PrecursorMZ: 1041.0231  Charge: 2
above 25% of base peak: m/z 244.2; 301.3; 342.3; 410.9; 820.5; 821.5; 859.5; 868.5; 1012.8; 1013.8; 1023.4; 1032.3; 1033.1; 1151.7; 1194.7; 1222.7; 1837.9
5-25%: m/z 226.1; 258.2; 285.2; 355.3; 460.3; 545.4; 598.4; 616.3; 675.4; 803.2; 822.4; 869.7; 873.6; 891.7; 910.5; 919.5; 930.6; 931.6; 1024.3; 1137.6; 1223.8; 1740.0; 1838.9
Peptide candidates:
1) RK[Carbamidomethyl]PPTANNSQAPSTNSEPK - likely
Observed mass: 2080.032 Da
Assignments:
244.2 → y2
342.3 → b2
355.3 → y3-H2O
460.3 → y4
675.4 → y6
859.5 → y8
910.5 → b17-H2O(2+)
919.5 → b8-NH3
930.6 → y9
1032.3 → p-H2O(2+)
1151.7 → b10
1194.7 → a11
1222.7 → b11
1223.8 → b11 isotope
1740.0 → y17
1837.9 → b17
1838.9 → b17 isotope

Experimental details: Sample origin: Homo sapiens. Experimental condition: strain: HEK293T; material: cells; treatment: tandem affinity purification with SFB-TLK1 bait; extract: streptavidin and S-protein affinity purified complexes. Proteins were proteolysed with trypsin. What were the spectra measured on? Orbitrap Fusion Lumos. Low-resolution MS/MS; allow 0.5 m/z on fragment masses.